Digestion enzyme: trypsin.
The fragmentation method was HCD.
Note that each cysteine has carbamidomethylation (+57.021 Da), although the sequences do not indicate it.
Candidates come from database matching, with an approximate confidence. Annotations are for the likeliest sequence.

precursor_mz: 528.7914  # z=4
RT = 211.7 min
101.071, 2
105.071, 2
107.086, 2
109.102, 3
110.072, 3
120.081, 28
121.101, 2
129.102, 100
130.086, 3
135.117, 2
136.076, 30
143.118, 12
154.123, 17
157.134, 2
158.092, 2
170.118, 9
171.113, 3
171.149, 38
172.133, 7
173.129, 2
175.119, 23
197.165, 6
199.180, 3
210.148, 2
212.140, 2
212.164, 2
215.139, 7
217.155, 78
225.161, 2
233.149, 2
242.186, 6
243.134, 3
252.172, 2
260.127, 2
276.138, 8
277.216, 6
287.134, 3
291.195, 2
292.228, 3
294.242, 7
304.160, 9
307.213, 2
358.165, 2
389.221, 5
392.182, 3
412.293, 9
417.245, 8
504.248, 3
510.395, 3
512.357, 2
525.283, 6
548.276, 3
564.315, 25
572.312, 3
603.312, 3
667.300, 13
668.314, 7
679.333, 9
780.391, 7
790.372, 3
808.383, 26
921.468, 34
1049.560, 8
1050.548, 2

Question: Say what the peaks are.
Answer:
mz,ion
921.468,y7
136.076,imm. Y
120.081,imm. F
808.383,y6
564.315,y4
175.119,y1
679.333,y5
412.293,internal LGLK
304.160,y2
1049.560,y8
276.138,b2
417.245,y3
780.391,b6
525.283,y8++
389.221,b3
392.182,internal LDY
287.134,y2-NH3
603.312,b5-CH4SO
790.372,y6-H2O
504.248,b4
158.092,y1-NH3
212.140,b2-CH4SO

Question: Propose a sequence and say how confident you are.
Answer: {"M[Oxidation]KLDYILGLKIEDFLER": "confident, 99%"}

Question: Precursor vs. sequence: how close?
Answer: m/z calculated: 528.7907. Resulting error: +1.3 ppm.

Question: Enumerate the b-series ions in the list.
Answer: b2, b3, b4 and b6.

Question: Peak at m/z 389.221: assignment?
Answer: The ion b3 gives the peak at m/z 389.221; it corresponds to the first 3 residues (MKL), charge 1+.